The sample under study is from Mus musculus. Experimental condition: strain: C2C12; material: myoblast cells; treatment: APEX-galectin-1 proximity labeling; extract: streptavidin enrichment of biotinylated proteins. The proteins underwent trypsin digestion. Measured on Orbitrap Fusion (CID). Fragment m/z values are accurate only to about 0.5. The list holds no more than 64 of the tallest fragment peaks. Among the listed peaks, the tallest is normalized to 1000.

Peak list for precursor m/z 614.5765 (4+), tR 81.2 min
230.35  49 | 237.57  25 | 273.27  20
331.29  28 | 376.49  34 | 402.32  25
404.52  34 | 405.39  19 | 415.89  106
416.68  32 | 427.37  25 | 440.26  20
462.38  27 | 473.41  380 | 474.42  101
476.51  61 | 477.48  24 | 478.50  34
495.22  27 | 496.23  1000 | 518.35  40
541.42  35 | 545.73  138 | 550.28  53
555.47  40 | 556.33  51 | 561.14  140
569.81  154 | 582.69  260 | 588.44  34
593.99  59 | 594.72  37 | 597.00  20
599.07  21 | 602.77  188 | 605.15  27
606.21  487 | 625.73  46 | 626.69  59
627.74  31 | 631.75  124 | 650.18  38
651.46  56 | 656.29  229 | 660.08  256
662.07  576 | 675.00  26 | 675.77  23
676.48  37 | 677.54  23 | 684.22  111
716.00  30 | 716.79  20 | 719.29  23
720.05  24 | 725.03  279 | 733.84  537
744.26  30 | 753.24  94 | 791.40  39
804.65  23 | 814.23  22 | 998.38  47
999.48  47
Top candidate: QAHILLDC(cam)GEDNVC(cam)K(tmt)PK(tmt)
Certainty: 0.99
Mods: carbamidomethylation on C8, carbamidomethylation on C14, a TMT 6/10/11-plex tag on K15 and a TMT 6/10/11-plex tag on K17; Elemental formula: C99[13C]8H177N27[15N]2O32S2; Monoisotopic mass: 2454.2765 Da; Precursor error: +0.2 ppm; Explained intensity: 40%; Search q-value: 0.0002; Taxon: Mus musculus; Observed mass: 2454.277 Da; Order not fixed by the main ion series: Q1-L5, G9-E10, P16-K17
Peak annotations:
  415.89 y3++
  473.41 y2
  474.42 y2 iso1
  545.73 y5++
  602.77 y6++
  631.75 y12+++
  660.08 y7++
  662.07 b15+++
  676.48 b6
  684.22 b12++
  733.84 b13++
  753.24 y9++
  791.40 b7